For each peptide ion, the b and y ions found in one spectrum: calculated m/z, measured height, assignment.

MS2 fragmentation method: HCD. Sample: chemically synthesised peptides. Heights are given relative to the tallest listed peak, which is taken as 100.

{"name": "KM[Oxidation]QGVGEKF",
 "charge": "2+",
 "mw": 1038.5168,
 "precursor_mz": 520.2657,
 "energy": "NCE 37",
 "Mz": [294.181, 746.350, 166.086, 480.245, 636.335, 560.286, 617.308, 404.196, 276.138, 764.394, 911.429, 423.224, 579.314, 461.218, 874.445],
 "ab": [100, 59, 59, 42, 38, 24, 23, 22, 22, 22, 21, 7, 7, 6, 5],
 "label": ["y2", "b7", "y1", "y4", "y6", "b5", "b6", "b3", "b2", "y7", "y8", "y3", "y5", "b4", "b8"]}

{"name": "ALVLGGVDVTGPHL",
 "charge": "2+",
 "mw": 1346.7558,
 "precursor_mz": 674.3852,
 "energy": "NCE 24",
 "Mz": [951.489, 284.197, 1064.573, 185.128, 894.468, 582.325, 738.378, 397.281, 532.790, 423.235, 454.302, 1163.642, 524.283, 837.446, 610.392, 511.324, 623.351, 925.535, 366.214, 824.488, 725.419, 638.867, 476.248, 269.161, 447.738, 608.838, 132.102],
 "ab": [100, 79, 51, 37, 29, 26, 20, 18, 18, 11, 10, 10, 9, 7, 5, 5, 5, 3, 2, 2, 2, 2, 1, 1, 1, 1, 1],
 "label": ["y10", "b3", "y11", "b2", "y9", "y12++", "y7", "b4", "y11++", "y4", "b5", "y12", "y5", "y8", "b7", "b6", "y6", "b10", "y3", "b9", "b8", "y13++", "y10++", "y2", "y9++", "b13++", "y1"]}

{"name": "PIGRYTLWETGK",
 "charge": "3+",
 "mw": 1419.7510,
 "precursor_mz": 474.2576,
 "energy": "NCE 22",
 "Mz": [605.814, 662.356, 620.304, 558.795, 401.235, 305.182, 211.144, 801.462, 344.692, 434.225, 310.656, 494.274, 147.113, 204.134, 688.378, 733.388, 637.830, 609.319, 367.198, 987.541, 587.330],
 "ab": [100, 57, 14, 10, 10, 9, 9, 7, 5, 5, 4, 4, 3, 3, 3, 3, 2, 2, 2, 1, 1],
 "label": ["y10++", "y11++", "y5", "b9++", "b7++", "y3", "b2", "b7", "b6++", "y4", "y5++", "b8++", "y1", "y2", "b6", "y6", "b11++", "b10++", "y6++", "b8", "b5"]}

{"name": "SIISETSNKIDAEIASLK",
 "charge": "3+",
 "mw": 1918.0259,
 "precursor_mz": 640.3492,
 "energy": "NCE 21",
 "Mz": [859.962, 803.420, 201.123, 846.457, 695.383, 759.904, 314.207, 480.753, 644.859, 960.500, 731.430, 660.393, 594.809, 631.330, 531.350, 401.239, 694.849, 418.266, 537.295, 347.229, 630.328, 751.391, 530.282, 959.541, 1073.584, 423.732, 601.343, 786.909, 480.274, 147.113, 366.219],
 "ab": [100, 56, 31, 14, 12, 11, 8, 5, 5, 5, 5, 4, 3, 3, 2, 2, 2, 2, 2, 2, 2, 1, 1, 1, 1, 1, 1, 1, 1, 1, 1],
 "label": ["y16++", "y15++", "b2", "y8", "y13++", "y14++", "b3", "b9++", "y12++", "b9", "y7", "y6", "b11++", "b6", "y5", "b4", "b13++", "y4", "b10++", "y3", "b12++", "b14++", "b5", "y9", "b10", "y8++", "y11++", "b15++", "y9++", "y1", "y7++"]}

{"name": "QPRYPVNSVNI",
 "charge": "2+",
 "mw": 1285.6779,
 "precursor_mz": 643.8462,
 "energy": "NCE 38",
 "Mz": [942.479, 246.145, 741.404, 855.447, 132.102, 545.283, 1041.548, 742.409, 1155.591, 321.672, 578.299, 226.119],
 "ab": [100, 85, 60, 60, 30, 29, 25, 16, 11, 8, 7, 6],
 "label": ["b8", "y2", "b6", "b7", "y1", "b4", "b9", "y7", "b10", "b5++", "b10++", "b2"]}

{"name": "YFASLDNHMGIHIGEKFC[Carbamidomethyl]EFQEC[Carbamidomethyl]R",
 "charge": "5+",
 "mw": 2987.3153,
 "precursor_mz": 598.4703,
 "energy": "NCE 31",
 "Mz": [870.385, 745.314, 739.319, 592.251, 311.139, 801.856, 175.119, 868.362, 803.017, 869.723, 955.438, 335.150, 464.192, 1175.461, 1028.392, 652.282, 1020.958, 680.974, 726.661, 840.712, 580.592, 764.675, 907.438, 605.294],
 "ab": [100, 58, 54, 46, 44, 44, 35, 34, 33, 28, 28, 28, 28, 27, 25, 23, 23, 21, 18, 17, 14, 14, 13, 11],
 "label": ["y13++", "y11++", "y5", "y4", "b2", "y12++", "y1", "y6", "y19+++", "y21+++", "y15++", "y2", "y3", "y8", "y7", "y9++", "y16++", "y16+++", "y17+++", "y20+++", "y13+++", "y18+++", "b16++", "b16+++"]}

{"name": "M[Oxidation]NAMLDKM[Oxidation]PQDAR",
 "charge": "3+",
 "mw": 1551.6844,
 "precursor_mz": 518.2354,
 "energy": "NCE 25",
 "Mz": [610.792, 646.310, 586.294, 545.271, 262.086, 333.123, 246.156, 488.729, 703.332, 489.242, 293.651, 175.119, 431.216, 733.330, 820.369, 484.206, 692.274, 361.183, 464.163, 976.452],
 "ab": [100, 96, 76, 73, 60, 52, 50, 42, 23, 22, 20, 15, 15, 14, 12, 11, 9, 8, 8, 6],
 "label": ["y10++", "y11++", "y5", "y9++", "b2", "b3", "y2", "y8++", "y12++", "y4", "y5++", "y1", "y7++", "y6", "b7", "b8++", "b6", "y3", "b4", "y8"]}

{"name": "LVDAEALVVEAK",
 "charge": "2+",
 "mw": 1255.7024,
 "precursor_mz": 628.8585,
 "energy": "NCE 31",
 "Mz": [1044.557, 213.160, 729.451, 328.187, 858.493, 929.530, 147.113, 446.261, 599.304, 658.413, 545.329, 218.150, 347.193, 1143.626, 399.224, 712.388],
 "ab": [100, 47, 30, 26, 22, 22, 20, 19, 16, 15, 14, 12, 10, 10, 7, 2],
 "label": ["y10", "b2", "y7", "b3", "y8", "y9", "y1", "y4", "b6", "y6", "y5", "y2", "y3", "y11", "b4", "b7"]}

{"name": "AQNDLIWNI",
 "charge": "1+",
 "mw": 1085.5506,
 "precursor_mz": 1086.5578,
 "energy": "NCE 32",
 "Mz": [542.257, 429.173, 200.103, 655.341, 841.420, 314.146, 432.224, 955.463, 246.145],
 "ab": [100, 98, 57, 35, 21, 20, 18, 13, 10],
 "label": ["b5", "b4", "b2", "b6", "b7", "b3", "y3", "b8", "y2"]}

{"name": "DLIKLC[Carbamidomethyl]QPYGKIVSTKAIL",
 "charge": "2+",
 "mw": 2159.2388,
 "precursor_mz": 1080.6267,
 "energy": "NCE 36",
 "Mz": [229.118, 583.381, 342.202, 958.537, 871.471, 743.412, 715.397, 470.297, 444.318, 632.398, 1289.783, 923.019, 1015.079, 1316.703, 1188.608, 1131.587, 764.931, 910.029, 1429.787, 545.366, 731.466, 245.186],
 "ab": [100, 56, 46, 25, 24, 20, 13, 12, 11, 9, 9, 9, 8, 8, 6, 6, 4, 4, 4, 4, 4, 3],
 "label": ["b2", "b5", "b3", "b17++", "b7", "b6", "b12++", "b4", "y4", "y6", "y12", "b16++", "b18++", "b11", "b10", "b9", "b13++", "y16++", "b12", "y5", "y7", "y2"]}

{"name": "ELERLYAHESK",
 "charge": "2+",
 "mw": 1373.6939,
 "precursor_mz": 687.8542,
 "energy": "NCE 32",
 "Mz": [571.283, 571.285, 875.462, 234.145, 614.801, 506.764, 1012.521, 1141.564, 363.187, 804.425, 500.246, 147.113, 623.333, 243.134, 528.278, 734.347, 502.270, 641.362, 1228.596, 1132.575, 1003.532],
 "ab": [100, 100, 84, 82, 67, 64, 52, 43, 30, 23, 22, 18, 17, 11, 11, 9, 8, 7, 4, 4, 2],
 "label": ["y5", "b9++", "b7", "y2", "b10++", "b8++", "b8", "b9", "y3", "b6", "y4", "y1", "y10++", "b2", "b4", "y6", "y8++", "b5", "b10", "y9", "y8"]}

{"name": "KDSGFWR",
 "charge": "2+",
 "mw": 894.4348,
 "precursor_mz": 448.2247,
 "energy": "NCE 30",
 "Mz": [767.347, 652.320, 175.119, 565.288, 244.129, 361.198, 508.267, 535.251, 721.330, 331.161],
 "ab": [100, 65, 11, 11, 6, 3, 3, 1, 1, 1],
 "label": ["y6", "y5", "y1", "y4", "b2", "y2", "y3", "b5", "b6", "b3"]}

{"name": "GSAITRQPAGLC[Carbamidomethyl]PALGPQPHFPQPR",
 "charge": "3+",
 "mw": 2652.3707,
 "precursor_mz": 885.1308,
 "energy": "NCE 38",
 "Mz": [878.463, 497.283, 1160.596, 644.352, 1103.574, 1052.585, 175.119, 939.501, 781.410, 714.389, 272.172, 586.331, 1441.770, 1212.615, 1273.680, 580.802, 1006.522, 391.209, 1344.717, 1380.705, 329.182, 216.098, 145.061],
 "ab": [100, 88, 60, 52, 41, 35, 34, 33, 24, 22, 22, 22, 19, 18, 16, 10, 9, 9, 9, 8, 6, 6, 3],
 "label": ["y7", "y4", "y10", "y5", "y9", "b11", "y1", "b10", "y6", "b7", "y2", "b6", "y13", "b12", "y11", "y10++", "y8", "y6++", "y12", "b14", "b4", "b3", "b2"]}

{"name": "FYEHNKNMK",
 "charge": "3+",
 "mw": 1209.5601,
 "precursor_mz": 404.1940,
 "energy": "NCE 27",
 "Mz": [532.253, 147.113, 450.721, 386.200, 634.334, 771.393, 520.291],
 "ab": [100, 76, 44, 39, 23, 15, 11],
 "label": ["y8++", "y1", "y7++", "y6++", "y5", "y6", "y4"]}